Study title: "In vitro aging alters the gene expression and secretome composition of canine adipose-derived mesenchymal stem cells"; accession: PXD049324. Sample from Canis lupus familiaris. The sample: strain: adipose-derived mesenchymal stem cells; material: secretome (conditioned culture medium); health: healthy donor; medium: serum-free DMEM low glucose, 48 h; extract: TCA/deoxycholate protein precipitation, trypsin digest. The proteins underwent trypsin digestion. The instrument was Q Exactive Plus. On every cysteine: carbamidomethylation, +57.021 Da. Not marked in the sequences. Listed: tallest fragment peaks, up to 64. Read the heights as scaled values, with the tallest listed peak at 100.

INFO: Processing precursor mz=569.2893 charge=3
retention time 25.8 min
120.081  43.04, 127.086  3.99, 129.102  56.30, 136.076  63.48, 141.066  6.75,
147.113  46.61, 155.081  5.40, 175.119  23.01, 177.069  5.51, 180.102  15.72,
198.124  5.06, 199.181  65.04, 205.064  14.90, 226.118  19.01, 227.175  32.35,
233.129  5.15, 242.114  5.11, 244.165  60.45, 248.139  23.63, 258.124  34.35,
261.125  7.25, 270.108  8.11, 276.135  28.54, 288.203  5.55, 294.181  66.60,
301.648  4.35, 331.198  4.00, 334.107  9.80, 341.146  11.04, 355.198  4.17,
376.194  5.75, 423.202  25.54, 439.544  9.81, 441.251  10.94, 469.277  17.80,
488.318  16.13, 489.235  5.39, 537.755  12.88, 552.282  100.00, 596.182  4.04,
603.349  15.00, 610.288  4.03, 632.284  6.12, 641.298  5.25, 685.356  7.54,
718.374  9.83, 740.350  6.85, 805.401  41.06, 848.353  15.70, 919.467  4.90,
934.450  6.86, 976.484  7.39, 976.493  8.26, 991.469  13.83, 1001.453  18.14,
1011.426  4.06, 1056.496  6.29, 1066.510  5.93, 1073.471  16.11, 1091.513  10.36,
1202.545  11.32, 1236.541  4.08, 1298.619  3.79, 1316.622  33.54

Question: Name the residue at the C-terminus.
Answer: That is lysine (K).

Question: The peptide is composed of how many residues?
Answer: A total of 15 residues.

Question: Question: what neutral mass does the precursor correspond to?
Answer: That works out to 1704.846 Da: (m/z − 1.00728) × 3.

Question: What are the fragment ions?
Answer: 129.102: y1-H2O; 136.076: Imm-Y; 147.113: y1; 199.181: a2; 227.175: b2; 244.165: y2; 270.108: int(DGP); 341.146: int(PQD); 355.198: y3-NH3; 439.544: y12³⁺; 469.277: y4; 610.288: y11²⁺; 685.356: y6; 740.350: y13²⁺; 919.467: y8; 976.484: y9; 1091.513: y10; 1202.545: y11-NH3; 1298.619: y12-H2O; 1316.622: y12

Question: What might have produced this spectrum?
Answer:
- LLYPQDGPHSEPQPK (confidence 99%)